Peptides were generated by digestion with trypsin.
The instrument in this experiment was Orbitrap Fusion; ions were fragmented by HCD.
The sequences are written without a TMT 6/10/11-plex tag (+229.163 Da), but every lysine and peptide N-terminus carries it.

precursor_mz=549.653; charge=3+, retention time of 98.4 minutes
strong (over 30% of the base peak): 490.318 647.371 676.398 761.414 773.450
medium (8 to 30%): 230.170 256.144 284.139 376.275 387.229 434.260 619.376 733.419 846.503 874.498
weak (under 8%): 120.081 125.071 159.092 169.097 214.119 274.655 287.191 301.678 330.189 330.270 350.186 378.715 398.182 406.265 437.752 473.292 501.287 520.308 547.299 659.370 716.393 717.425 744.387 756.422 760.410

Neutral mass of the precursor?
With 1.00728 as the proton mass, (m/z − 1.00728) × 3 = 1645.937 Da.

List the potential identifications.
GFNVNIPWNK
Reliability: 99%

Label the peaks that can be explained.
- imm F, 120.081
- imm W, 159.092
- int NV, 214.119
- tag ion, 230.170
- int PW-CO, 256.144
- int PW, 284.139
- b1, 287.191
- y3-NH3++, 330.189
- y1, 376.275
- y4-NH3++, 378.715
- y4++, 387.229
- int PWN, 398.182
- a2, 406.265
- b2, 434.260
- y2-NH3, 473.292
- y2, 490.318
- a3, 520.308
- a4, 619.376
- b4, 647.371
- y3-NH3, 659.370
- y3, 676.398
- a5, 733.419
- b5-NH3, 744.387
- y4-NH3, 756.422
- b5, 761.414
- y4, 773.450
- a6, 846.503
- b6, 874.498

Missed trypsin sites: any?
No site was missed.

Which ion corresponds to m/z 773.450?
The annotation at m/z 773.450 is y4, which stands for the last 4 residues (PWNK), charge 1+.

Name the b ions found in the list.
b1, b2, b4, b5 and b6.

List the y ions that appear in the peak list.
y1, y2, y3 and y4.